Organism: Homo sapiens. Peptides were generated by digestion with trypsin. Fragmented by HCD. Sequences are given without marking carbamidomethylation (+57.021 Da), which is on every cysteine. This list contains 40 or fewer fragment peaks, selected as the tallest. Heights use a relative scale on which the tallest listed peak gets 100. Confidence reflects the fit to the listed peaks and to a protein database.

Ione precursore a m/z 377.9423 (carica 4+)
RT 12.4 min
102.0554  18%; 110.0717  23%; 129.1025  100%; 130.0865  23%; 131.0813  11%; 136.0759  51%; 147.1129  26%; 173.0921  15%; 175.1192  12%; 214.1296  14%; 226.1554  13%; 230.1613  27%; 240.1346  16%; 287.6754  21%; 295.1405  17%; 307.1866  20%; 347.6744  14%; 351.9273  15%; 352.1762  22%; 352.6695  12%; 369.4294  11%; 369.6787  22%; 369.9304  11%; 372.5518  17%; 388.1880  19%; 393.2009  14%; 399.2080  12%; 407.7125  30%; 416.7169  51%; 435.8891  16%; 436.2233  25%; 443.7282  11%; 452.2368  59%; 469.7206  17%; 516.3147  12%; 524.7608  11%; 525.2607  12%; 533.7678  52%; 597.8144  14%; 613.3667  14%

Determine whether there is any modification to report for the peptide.
None.

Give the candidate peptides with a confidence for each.
NAEKYAEEDRRK (99%)

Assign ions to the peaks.
imm. E 102.0554; y1-H2O 129.1025; y1-NH3 130.0865; imm. Y 136.0759; y1 147.1129; y3(2+) 230.1613; y4(2+) 287.6754; y6-H2O(2+) 407.7125; y6(2+) 416.7169; y7(2+) 452.2368; y8-H2O(2+) 524.7608; y8-H2O(2+) iso1 525.2607; y8(2+) 533.7678; y9(2+) 597.8144

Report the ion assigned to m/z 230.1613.
Ion: y3(2+). m/z: 230.1613. Corresponds to the last 3 residues (RRK), charge 2+.